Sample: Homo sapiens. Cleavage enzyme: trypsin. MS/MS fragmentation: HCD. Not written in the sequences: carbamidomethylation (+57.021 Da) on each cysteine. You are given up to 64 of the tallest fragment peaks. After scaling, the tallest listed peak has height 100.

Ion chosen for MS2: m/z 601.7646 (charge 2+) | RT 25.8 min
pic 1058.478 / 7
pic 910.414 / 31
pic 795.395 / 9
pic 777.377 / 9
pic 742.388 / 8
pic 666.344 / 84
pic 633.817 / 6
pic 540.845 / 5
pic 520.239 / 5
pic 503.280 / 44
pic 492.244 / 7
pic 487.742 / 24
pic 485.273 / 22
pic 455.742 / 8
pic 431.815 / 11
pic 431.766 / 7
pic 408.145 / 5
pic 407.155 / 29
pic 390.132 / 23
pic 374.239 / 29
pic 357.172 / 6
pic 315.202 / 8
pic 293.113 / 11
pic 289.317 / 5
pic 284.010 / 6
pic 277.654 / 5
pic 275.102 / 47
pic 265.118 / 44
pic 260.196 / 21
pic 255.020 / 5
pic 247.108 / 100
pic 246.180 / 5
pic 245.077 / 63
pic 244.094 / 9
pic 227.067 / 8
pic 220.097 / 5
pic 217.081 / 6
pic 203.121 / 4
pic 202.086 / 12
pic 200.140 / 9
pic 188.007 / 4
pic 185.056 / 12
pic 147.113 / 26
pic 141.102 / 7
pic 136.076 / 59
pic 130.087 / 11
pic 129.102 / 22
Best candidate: EYN[+0.9840]EYENIK, 99%
Formula: C53H75N11O21
Theoretical neutral mass: 1201.5139 Da
Precursor mass error: +0.6 ppm
Matched intensity: 69%
Organism: Homo sapiens
Measured neutral mass: 1201.515 Da
Peak labels: y1 (147.113) | y2 (260.196) | y3 (374.239) | y4 (503.280) | y5 (666.344) | y6 (795.395) | y7 (910.414) | b2 (293.113) | y1-H2O (129.102) | y1-NH3 (130.087) | y4-H2O (485.273) | y6-H2O (777.377) | b2-H2O (275.102) | b3-H2O (390.132) | a2 (265.118) | internal N[+0.9840]E-CO (217.081) | internal N[+0.9840]E-H2O (227.067) | internal EN (244.094) | internal N[+0.9840]E (245.077) | internal YEN (407.155) | internal YENI (520.239) | imm. Y (136.076)